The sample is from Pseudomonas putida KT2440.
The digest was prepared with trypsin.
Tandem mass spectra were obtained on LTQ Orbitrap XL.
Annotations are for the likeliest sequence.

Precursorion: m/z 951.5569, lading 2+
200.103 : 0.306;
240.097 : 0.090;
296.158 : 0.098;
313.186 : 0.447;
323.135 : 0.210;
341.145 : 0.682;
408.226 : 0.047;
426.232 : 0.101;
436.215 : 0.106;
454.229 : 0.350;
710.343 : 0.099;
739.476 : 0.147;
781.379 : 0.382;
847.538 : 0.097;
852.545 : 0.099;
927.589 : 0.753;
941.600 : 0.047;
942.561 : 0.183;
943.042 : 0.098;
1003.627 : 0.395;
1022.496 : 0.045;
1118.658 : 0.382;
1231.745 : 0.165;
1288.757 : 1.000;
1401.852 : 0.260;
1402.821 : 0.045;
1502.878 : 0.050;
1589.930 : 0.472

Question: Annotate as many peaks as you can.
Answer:
1288.757	y12
1589.930	y15
313.186	b3
1003.627	y9
1118.658	y10
200.103	b2
1401.852	y13
942.561	prec-H2O++
1231.745	y11
943.042	prec-NH3++
296.158	b3-NH3
847.538	y7
1502.878	y14

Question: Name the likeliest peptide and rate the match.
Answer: QAISTLGLDGVLYLLGLR
Match confidence: 99%

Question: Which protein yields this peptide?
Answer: Phosphoserine phosphatase (serB, Q88DB8), residues 392 to 409.

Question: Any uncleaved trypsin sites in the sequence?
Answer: Missed sites: 0.